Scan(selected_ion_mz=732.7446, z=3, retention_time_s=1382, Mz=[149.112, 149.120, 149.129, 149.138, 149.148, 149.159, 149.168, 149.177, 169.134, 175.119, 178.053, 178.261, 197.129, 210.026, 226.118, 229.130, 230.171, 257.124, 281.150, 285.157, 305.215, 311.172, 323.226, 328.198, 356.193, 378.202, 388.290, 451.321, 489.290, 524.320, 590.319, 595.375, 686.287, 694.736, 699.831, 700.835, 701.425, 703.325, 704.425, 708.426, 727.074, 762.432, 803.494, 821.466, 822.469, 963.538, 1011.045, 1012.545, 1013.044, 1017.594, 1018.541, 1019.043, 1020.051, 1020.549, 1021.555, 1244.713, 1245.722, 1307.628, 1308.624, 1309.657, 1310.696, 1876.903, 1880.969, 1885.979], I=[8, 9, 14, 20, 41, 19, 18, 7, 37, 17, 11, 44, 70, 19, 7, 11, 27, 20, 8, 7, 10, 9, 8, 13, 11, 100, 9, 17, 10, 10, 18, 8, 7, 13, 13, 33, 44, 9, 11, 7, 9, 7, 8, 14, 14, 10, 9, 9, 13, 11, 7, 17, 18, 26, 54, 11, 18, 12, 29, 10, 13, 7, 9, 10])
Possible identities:
* DVGK(tmtpro)VVDSDRPEGSK(tmtpro): highly likely, 90%
PTMs: a TMTpro tag on K4 and a TMTpro tag on K15; Error: +3.5 ppm; Bonds covered: 7 of 14; Measured neutral mass: 2195.212 Da; Residues whose order the peaks leave open: D1-K4, V6-D7, S8-D9, P11-E12, G13-S14
Identified fragments: 451.321 y1; 595.375 y3; 821.466 y5; 489.290 y6^2; 590.319 y8^2; 704.425 b4; 803.494 b5; 1017.594 b7; 727.074 p-17^3; 305.215 intact tag; 822.469 y5+i

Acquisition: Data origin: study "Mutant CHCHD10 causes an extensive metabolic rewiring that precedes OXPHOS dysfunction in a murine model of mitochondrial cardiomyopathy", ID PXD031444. Sample species: Mus musculus. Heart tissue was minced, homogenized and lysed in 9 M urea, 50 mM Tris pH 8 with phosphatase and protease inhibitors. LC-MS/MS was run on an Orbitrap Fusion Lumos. Experimental condition: material: heart. Proteolysis: trypsin. The peptide ions were fragmented by HCD; the mass spectrometer was Orbitrap Fusion Lumos.